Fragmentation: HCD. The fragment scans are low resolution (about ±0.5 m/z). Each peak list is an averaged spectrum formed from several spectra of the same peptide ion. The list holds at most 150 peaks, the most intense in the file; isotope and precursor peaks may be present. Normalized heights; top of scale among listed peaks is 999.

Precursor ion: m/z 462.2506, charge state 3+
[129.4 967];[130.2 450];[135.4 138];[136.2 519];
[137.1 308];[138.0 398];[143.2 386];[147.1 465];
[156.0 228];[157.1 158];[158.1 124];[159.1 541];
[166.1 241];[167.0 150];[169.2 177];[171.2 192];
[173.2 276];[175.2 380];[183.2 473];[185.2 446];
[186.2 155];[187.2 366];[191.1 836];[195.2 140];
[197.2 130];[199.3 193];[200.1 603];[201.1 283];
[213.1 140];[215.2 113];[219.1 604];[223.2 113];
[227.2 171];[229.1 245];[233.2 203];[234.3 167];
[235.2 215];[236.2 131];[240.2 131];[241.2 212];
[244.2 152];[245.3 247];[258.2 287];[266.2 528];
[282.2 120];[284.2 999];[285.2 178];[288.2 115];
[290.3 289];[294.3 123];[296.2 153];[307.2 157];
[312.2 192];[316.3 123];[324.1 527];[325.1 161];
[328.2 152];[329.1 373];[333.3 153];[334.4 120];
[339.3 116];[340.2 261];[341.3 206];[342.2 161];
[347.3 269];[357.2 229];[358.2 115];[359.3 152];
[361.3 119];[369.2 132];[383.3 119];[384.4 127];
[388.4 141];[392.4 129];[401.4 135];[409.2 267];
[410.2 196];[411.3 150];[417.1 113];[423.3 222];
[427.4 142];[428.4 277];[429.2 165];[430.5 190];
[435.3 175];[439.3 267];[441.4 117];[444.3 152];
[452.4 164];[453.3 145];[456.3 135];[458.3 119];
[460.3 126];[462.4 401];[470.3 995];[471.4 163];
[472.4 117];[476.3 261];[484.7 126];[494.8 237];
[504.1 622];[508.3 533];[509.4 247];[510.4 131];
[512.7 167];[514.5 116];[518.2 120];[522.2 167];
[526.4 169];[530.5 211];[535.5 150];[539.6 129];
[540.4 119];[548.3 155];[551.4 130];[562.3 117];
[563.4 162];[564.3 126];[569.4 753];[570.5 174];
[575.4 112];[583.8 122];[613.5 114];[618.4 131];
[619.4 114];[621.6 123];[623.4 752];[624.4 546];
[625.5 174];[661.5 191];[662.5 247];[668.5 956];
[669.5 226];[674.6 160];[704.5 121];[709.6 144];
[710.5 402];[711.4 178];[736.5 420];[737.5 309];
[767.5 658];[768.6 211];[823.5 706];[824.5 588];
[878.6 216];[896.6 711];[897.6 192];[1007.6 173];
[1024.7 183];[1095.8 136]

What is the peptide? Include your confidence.
AAFAQEVVVWHK
Certainty: 99%

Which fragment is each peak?
147.1 [y1] | 284.2 [y2] | 470.3 [y3] | 569.4 [y4] | 668.5 [y5] | 767.5 [y6] | 384.4 [y6^2] | 896.6 [y7] | 1024.7 [y8] | 548.3 [y9^2] | 143.2 [b2] | 290.3 [b3] | 361.3 [b4] | 618.4 [b6] | 359.3 [b7^2] | 458.3 [b9^2] | 266.2 [y2-H2O] | 551.4 [b10^2 or y4-H2O] | 159.1 [immonium W] | 471.4 [y3 iso1] | 570.5 [y4 iso1] | 669.5 [y5 iso1] | 768.6 [y6 iso1] | 897.6 [y7 iso1]

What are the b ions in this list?
b2, b3, b4, b6, b7 and b9.

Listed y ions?
y1, y2, y3, y4, y5, y6, y7, y8 and y9.